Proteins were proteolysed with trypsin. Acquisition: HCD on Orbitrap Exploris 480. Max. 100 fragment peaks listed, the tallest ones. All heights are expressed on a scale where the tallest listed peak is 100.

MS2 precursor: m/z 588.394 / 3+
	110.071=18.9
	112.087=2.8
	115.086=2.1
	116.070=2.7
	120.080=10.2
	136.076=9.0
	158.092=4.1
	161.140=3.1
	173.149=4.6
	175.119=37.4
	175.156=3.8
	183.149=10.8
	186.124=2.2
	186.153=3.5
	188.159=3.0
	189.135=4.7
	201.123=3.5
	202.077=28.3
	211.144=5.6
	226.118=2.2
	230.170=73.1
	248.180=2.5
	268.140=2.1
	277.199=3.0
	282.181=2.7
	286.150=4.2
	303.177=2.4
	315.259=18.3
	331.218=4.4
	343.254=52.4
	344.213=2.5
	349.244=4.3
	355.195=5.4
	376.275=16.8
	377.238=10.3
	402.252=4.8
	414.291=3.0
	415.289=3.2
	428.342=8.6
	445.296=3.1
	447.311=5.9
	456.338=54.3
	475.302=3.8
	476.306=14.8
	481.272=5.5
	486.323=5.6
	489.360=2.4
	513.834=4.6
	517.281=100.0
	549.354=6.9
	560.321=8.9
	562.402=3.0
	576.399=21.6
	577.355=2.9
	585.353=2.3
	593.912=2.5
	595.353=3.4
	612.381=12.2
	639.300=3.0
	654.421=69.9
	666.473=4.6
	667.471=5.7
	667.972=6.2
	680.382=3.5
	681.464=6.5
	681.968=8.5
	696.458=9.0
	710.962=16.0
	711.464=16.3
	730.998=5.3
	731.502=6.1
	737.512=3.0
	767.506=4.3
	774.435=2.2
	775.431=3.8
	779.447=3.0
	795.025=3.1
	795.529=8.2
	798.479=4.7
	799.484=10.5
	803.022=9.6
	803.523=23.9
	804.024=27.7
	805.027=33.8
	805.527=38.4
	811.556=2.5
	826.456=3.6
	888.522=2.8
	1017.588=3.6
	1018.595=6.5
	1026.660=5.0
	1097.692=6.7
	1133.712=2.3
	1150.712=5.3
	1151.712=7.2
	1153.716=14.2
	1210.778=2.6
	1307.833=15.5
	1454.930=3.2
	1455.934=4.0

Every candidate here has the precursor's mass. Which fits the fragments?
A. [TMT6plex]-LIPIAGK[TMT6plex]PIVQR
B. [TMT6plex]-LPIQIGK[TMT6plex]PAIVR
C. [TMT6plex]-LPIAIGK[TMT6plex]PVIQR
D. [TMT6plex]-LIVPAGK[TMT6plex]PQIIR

Final answer: A, [TMT6plex]-LIPIAGK[TMT6plex]PIVQR. Series b and y, matched ions: 19 for A, 5 for B, 12 for C and 7 for D.

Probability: 0.99
Labelled peaks: y1 (175.119); y2 (303.177); y5 (612.381); y7 (1026.660); y7^2 (513.834); y8 (1097.692); y8^2 (549.354); y9 (1210.778); y10 (1307.833); y10^2 (654.421); y11^2 (710.962); b1 (343.254); b2 (456.338); b4 (666.473); b5 (737.512); b7^2 (576.399); b9^2 (681.464); b10^2 (730.998); b11^2 (795.025); y1-NH3 (158.092); y2-NH3 (286.150); y5-NH3 (595.353); a1 (315.259); a2 (428.342); internal-PIA (282.181); internal-AGK[TMT6plex] (486.323); internal-K[TMT6plex]PIV (667.471); internal-PIAGK[TMT6plex] (696.458); imm R-NH3 (112.087); intact tag (230.170); b9^2 iso1 (681.968); y11^2 iso1 (711.464); b10^2 iso1 (731.502)